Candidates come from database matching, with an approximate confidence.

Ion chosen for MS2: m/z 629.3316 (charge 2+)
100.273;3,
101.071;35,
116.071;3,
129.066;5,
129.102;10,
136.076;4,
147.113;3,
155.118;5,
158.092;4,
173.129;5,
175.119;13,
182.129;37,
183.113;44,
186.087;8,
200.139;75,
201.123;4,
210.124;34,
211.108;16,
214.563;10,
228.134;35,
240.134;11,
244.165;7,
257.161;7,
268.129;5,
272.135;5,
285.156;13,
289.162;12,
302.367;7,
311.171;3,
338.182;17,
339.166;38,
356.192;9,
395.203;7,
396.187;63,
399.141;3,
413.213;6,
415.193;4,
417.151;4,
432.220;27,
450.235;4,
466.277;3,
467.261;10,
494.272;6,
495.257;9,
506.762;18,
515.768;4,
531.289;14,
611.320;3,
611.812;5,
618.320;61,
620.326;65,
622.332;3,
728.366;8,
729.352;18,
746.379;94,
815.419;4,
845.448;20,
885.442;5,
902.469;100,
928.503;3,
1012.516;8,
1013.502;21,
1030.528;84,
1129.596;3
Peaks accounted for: 175.119: y1, 289.162: y2, 432.220: y3, 531.289: y4, 618.320: y5, 746.379: y6, 845.448: y7, 902.469: y8, 1030.528: y9, 515.768: y9²⁺, 1129.596: y10, 228.134: b2, 356.192: b3, 413.213: b4, 158.092: y1-NH3, 272.135: y2-NH3, 415.193: y3-NH3, 728.366: y6-H2O, 729.352: y6-NH3, 885.442: y8-NH3, 1012.516: y9-H2O, 1013.502: y9-NH3, 506.762: y9-H2O²⁺, 210.124: b2-H2O, 211.108: b2-NH3, 338.182: b3-H2O, 339.166: b3-NH3, 395.203: b4-H2O, 396.187: b4-NH3, 494.272: b5-H2O, 495.257: b5-NH3, 622.332: b6-H2O, 101.071: a1, 200.139: a2, 620.326: parent-H2O²⁺, 186.087: int. QG, 285.156: int. VQG
Best match: QVQGVQSVE(me)NR [highly likely, 90%]
PTMs: methylation on E9
Molecular formula: C51H88N18O19
Calculated mass: 1256.6473 Da
Matched intensity: 82%
Bonds covered: 10 of 10
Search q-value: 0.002
Precursor neutral mass: 1256.649 Da

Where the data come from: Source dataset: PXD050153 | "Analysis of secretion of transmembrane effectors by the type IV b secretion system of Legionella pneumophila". The specimen is from Legionella pneumophila. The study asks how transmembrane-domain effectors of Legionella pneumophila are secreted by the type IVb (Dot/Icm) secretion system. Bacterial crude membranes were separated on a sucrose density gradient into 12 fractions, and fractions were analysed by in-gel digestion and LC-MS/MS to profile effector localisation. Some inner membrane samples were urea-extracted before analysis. Digestion protease: trypsin. How were the spectra acquired? On Q Exactive, using HCD.